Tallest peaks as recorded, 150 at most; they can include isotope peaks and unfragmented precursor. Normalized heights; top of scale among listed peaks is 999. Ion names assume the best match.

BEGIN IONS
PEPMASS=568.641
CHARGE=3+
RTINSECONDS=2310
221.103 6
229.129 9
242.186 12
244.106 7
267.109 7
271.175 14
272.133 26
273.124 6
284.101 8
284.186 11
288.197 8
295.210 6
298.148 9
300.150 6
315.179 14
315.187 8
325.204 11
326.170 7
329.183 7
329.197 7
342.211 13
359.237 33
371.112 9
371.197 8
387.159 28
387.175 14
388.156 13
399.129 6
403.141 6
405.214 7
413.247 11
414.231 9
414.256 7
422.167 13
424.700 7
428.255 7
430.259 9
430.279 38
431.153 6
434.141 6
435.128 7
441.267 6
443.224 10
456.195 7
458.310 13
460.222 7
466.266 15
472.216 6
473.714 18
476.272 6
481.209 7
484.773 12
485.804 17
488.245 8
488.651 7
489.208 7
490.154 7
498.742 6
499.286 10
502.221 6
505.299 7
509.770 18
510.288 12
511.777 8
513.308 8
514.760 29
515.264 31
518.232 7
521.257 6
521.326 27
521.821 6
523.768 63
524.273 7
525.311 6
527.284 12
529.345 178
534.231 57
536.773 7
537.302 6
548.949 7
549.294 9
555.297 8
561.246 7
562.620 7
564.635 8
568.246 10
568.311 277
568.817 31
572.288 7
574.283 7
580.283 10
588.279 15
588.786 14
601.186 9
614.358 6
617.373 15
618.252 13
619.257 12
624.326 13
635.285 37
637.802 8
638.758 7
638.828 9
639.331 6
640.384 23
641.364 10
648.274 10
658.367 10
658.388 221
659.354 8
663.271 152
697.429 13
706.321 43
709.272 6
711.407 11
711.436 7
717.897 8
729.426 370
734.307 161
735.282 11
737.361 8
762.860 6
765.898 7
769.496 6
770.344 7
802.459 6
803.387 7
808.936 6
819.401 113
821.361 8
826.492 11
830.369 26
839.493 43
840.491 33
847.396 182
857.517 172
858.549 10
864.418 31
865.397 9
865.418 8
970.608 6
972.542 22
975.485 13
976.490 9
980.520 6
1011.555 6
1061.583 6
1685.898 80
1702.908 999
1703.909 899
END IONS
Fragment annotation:
y2 +LR	288.197
y3 +A	359.237
y4 +A	430.279
y5 +V	529.345
y6 +E	658.388
y7 +A	729.426
y8 +K	857.517
y9 +L	970.608
y9^2	485.804
y10^2 +A	521.326
b2 +RD	272.133
b3 +D	387.159
b4 +F	534.231
b5 +E	663.271
b6 +A	734.307
b7 +L	847.396
b8 +K	975.485
b8^2	488.245
b9^2 +A	523.768
b10^2 +E	588.279
y2-NH3	271.175
y3-NH3	342.211
y4-NH3	413.247
y6-H2O	640.384
y6-NH3	641.364
y7-H2O	711.407
y8-H2O	839.493
y14-NH3^2	765.898
b7-NH3	830.369
b9-H2O^2	514.760
a7	819.401
prec	1703.909
internal LK	242.186
internal KAE	329.183
b9-H2O^2 13C	515.264
b9^2 13C	524.273
b10^2 13C	588.786
y8-H2O 13C	840.491
b8 13C	976.490
Candidates:
1. RDDFEALKAEVAALR (high)
Mods: none
Chemical formula: C74H122N22O24
Calculated monoisotopic mass: 1702.9002 Da
Explained intensity: 56%
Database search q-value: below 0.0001
Source protein: BMFP membrane fusogenic protein (CCNA_00526, A0A0H3C618)
Species: Caulobacter vibrioides
Precursor neutral mass: 1702.901 Da
Stretches of unproven order: R1-D2, L14-R15

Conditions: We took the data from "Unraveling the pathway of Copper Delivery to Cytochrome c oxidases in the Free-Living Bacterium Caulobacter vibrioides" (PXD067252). The specimen is from Caulobacter vibrioides NA1000. The sample: strain: NA1000; material: whole cells. The digesting enzyme was trypsin. These spectra were measured on timsTOF Pro.